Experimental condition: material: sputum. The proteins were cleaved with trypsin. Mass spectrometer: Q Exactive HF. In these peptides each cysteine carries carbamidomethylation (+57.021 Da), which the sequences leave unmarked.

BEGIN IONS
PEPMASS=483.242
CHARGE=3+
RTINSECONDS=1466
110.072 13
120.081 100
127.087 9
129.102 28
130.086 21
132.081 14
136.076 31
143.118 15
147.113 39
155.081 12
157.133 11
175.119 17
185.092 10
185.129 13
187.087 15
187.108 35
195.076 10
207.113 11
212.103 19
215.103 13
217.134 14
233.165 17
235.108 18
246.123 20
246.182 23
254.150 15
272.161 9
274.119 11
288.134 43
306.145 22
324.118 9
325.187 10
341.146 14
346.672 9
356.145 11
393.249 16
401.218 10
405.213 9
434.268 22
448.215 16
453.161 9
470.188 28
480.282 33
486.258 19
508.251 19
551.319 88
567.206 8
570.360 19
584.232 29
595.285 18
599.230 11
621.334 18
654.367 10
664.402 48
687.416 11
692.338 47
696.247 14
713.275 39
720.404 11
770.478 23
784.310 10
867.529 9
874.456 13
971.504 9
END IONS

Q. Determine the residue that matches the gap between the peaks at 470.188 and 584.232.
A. The residue matching the gap of 114.044 is asparagine (N), residue mass 114.043.

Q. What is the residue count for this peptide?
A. 13 residues in total.

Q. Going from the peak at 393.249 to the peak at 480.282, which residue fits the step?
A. Between the peaks lies a gap of 87.033, matching serine (S), for which the residue mass is 87.032.

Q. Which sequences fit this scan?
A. NPEENEAIASFVK, probability 0.99

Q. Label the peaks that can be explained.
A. 120.081 F immonium | 129.102 y1-18 | 130.086 y1-17 | 147.113 y1 | 157.133 int. AI-28 | 185.129 int. AI | 195.076 b2-17 | 207.113 int. SF-28 | 212.103 b2 | 235.108 int. SF | 246.182 y2 | 254.150 int. IAS-18 | 272.161 int. IAS | 288.134 int. ASF-18 | 306.145 int. ASF | 324.118 b3-17 | 341.146 b3 | 356.145 int. PEE | 393.249 y3 | 405.213 int. ASFV | 453.161 b4-17 | 470.188 b4 | 480.282 y4 | 551.319 y5 | 567.206 b5-17 | 584.232 b5 | 599.230 int. PEENE | 664.402 y6 | 696.247 b6-17 | 713.275 b6 | 784.310 b7

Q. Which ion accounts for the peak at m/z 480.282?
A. It is y4 at m/z 480.282: the last 4 residues (SFVK), charge 1+.